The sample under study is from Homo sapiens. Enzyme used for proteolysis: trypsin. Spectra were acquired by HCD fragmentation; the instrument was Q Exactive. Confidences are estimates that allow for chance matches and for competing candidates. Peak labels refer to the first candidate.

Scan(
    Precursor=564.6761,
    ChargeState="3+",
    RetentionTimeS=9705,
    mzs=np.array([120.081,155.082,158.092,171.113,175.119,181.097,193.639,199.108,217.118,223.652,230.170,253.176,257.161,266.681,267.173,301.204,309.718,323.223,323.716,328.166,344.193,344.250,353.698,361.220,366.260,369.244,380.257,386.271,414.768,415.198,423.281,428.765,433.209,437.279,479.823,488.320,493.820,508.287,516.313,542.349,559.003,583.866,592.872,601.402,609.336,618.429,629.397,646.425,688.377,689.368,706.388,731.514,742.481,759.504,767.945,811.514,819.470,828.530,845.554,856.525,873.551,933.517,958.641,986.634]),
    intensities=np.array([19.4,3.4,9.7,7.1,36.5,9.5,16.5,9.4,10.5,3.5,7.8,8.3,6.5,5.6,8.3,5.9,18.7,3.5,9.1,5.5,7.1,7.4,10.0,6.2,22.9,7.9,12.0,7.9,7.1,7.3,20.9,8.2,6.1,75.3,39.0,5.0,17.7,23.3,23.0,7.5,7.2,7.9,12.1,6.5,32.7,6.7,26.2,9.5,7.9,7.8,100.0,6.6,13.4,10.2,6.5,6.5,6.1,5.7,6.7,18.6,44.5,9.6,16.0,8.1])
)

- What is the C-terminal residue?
  Arginine (R).

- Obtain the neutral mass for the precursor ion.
  1691.006 Da = 3 × (m/z − 1.00728).

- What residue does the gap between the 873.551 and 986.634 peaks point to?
  Gap 113.083: leucine or isoleucine (L/I), residue mass 113.084.

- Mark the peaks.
  - imm F, 120.081
- y(1)-NH3+, 158.092
- int(PT-CO), 171.113
- y(1)+, 175.119
- int(PT-H2O), 181.097
- b(1)++, 193.639
- int(PT), 199.108
- tag ion, 230.170
- y(2)-NH3+, 257.161
- b(2)++, 267.173
- b(3)++, 323.716
- y(3)-NH3+, 344.193
- y(6)++, 353.698
- y(3)+, 361.220
- b(4)++, 380.257
- b(1)+, 386.271
- b(5)-NH3++, 428.765
- int(PTFS), 433.209
- b(5)++, 437.279
- b(6)++, 493.820
- y(4)+, 508.287
- b(2)-NH3+, 516.313
- b(7)++, 542.349
- p-NH3+++, 559.003
- b(8)-H2O++, 583.866
- b(8)++, 592.872
- y(5)+, 609.336
- a(3)+, 618.429
- b(3)-NH3+, 629.397
- b(3)+, 646.425
- y(6)-H2O+, 688.377
- y(6)-NH3+, 689.368
- y(6)+, 706.388
- a(4)+, 731.514
- b(4)-NH3+, 742.481
- b(4)+, 759.504
- y(7)+, 819.470
- a(5)+, 845.554
- b(5)-NH3+, 856.525
- b(5)+, 873.551
- y(8)+, 933.517
- a(6)+, 958.641
- b(6)+, 986.634

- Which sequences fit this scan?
  [+229.1629]-RFILNLPTFSVR
Match confidence: confident

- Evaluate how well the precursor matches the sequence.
  Error -1.2 ppm vs. calculated m/z 564.6768.

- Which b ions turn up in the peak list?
  b1, b2, b3, b4, b5, b6, b7 and b8.